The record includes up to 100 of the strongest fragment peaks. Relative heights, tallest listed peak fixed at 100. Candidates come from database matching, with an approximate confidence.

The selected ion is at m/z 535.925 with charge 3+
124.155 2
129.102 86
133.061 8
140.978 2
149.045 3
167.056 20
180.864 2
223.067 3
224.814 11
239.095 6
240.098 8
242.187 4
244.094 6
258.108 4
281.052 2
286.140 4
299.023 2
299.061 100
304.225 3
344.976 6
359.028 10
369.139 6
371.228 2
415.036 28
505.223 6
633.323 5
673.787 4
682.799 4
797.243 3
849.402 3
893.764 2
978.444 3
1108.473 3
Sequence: LKEVAEVIDLC[+57.0215]DSD
Probability correct: 60%
Peak annotations: 242.187 -> b2, 371.228 -> b3

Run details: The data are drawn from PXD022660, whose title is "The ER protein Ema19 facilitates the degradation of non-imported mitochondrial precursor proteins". Organisms in this study: Chlamydomonas reinhardtii and Saccharomyces cerevisiae. Experimental condition: material: cell lysate; medium: full medium with 2% glucose; extract: GFP-Trap co-immunoprecipitation, on-bead tryptic digest. Protease for the digest: trypsin. The experiment used Q Exactive HF as its mass spectrometer. Fragment m/z values are singly charged equivalents where a charge could be assigned, and as recorded otherwise.